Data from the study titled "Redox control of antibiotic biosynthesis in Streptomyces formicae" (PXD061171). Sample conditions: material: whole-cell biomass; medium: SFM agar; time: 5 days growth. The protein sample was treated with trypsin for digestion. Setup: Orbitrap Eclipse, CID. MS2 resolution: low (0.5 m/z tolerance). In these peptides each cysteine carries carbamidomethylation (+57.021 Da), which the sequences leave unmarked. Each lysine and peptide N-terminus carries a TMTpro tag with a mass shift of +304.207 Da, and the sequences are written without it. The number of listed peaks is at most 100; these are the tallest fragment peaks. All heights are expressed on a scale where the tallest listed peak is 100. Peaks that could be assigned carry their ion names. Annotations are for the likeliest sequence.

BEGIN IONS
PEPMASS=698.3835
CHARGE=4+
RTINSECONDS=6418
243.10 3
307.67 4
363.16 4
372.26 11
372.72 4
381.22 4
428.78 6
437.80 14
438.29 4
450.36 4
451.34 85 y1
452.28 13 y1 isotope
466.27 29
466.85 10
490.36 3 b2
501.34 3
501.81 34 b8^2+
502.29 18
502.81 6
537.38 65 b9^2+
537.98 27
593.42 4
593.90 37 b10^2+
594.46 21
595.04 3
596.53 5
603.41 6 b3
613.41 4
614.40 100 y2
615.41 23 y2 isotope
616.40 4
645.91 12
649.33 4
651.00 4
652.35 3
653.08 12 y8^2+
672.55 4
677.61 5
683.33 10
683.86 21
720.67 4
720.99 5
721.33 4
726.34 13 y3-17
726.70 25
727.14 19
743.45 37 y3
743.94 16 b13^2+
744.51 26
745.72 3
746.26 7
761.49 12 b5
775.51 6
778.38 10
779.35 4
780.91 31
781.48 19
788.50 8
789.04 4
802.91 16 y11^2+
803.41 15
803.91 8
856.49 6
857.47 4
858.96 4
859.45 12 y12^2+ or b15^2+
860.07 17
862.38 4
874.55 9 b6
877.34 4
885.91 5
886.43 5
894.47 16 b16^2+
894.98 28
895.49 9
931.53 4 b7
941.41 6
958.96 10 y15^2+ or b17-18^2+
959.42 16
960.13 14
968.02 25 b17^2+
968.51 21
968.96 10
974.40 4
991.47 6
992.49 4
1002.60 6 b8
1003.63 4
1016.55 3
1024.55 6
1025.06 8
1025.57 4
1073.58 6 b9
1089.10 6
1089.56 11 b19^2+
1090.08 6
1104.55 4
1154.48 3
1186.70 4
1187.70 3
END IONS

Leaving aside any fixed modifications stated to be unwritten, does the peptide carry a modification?
No, there is none to report.

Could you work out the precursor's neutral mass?
From (m/z − 1.00728) × 4 we get 2789.505 Da.

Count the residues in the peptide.
21 residues.

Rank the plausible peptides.
NALSALGAALNVSDDAFLEYK
ID confidence: secure, 99%

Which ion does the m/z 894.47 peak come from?
m/z 894.47 is identified as b16^2+, representing the first 16 residues (NALSALGAALNVSDDA), charge 2+.

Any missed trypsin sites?
No missed sites.